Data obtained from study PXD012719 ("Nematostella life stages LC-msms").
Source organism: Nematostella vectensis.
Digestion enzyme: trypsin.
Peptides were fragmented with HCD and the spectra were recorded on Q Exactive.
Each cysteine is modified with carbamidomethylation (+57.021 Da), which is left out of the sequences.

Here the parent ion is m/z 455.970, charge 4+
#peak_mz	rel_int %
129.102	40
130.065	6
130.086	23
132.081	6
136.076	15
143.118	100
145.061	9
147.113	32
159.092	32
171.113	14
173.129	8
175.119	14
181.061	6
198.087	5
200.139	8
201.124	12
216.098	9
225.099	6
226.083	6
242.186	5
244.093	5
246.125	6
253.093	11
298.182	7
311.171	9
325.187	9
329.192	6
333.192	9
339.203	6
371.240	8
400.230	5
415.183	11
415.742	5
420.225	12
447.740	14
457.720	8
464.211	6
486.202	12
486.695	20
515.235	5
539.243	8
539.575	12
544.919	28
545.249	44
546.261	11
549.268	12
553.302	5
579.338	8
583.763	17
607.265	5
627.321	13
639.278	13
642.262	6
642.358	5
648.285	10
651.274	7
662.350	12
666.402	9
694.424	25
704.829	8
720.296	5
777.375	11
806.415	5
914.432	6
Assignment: GLQNIEHDHDIESWK [firm]
Molecular formula: C79H117N23O27; Monoisotopic mass: 1819.8489 Da; Explained intensity: 47%; Bond coverage: 12 of 14; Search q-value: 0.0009; From protein: Tripeptidyl-peptidase 1 (NEMVEDRAFT_v1g242624, A7S3J9); Position in protein: 28-42; Order not fixed by the main ion series: G1-L2, Q3-N4
Peak annotations: 129.102 y1-18; 130.086 y1-17; 143.118 a2; 147.113 y1; 159.092 Imm-W; 171.113 b2; 225.099 internal-HD-28; 253.093 internal-HD; 333.192 y2; 420.225 y3; 457.720 y7^2+; 515.235 y8^2+; 549.268 y4; 583.763 y9^2+; 639.278 y10-18^2+; 648.285 y10^2+; 662.350 y5; 704.829 y11^2+; 777.375 y6; 914.432 y7